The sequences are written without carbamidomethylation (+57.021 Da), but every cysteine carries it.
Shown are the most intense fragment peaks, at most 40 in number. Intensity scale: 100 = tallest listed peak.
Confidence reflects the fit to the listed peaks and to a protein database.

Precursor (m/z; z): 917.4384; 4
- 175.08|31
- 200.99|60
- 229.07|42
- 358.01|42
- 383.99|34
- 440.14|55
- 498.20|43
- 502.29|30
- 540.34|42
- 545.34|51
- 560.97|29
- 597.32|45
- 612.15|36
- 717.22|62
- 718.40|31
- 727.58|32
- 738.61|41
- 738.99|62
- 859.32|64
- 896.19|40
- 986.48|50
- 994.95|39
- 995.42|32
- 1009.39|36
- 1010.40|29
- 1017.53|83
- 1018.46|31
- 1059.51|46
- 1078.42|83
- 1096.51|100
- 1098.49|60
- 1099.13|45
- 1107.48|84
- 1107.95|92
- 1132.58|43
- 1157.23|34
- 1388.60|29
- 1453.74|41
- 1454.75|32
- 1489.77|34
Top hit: TSNHVGNGEISPMEPQGTLDITQQDTAKGDQLER
Match probability: 0.99
Modifications: none; Calculated mass: 3665.7227 Da; Mass error: +0.5 ppm; Matched intensity: 51%; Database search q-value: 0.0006; From protein: AT-rich interactive domain-containing protein 2 (ARID2, Q68CP9); Protein's organism: Homo sapiens; Measured neutral mass: 3665.724 Da
Matched peaks:
175.08  y_1
440.14  b_4
545.34  y_4
597.32  b_12^2+
717.22  y_6
718.40  y_6 M+1
727.58  b_14^2+
738.99  y_20^3+
994.95  y_18^2+
1009.39  b_10
1017.53  y_9
1018.46  y_9 M+1
1059.51  y_19^2+
1096.51  b_11
1107.95  y_20^2+
1132.58  y_10
1388.60  y_12
1453.74  b_14
1454.75  b_14 M+1
1489.77  y_13

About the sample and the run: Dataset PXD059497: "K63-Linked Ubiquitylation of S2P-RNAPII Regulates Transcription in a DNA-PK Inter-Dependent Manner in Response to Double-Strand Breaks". Origin (species): Homo sapiens. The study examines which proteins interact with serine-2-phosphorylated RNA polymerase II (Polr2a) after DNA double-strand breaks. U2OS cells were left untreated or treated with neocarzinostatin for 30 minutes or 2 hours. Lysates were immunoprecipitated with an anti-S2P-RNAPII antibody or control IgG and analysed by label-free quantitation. Experimental condition: strain: U2OS; material: cell lysate immunoprecipitate; treatment: neocarzinostatin; time: 2 h; antibody: control IgG; extract: immunoprecipitation, on-bead digestion. Digested with trypsin. Precursors were fragmented using HCD; instrument: Orbitrap Fusion Lumos. Fragments were measured at unit resolution, so match them within 0.5 m/z.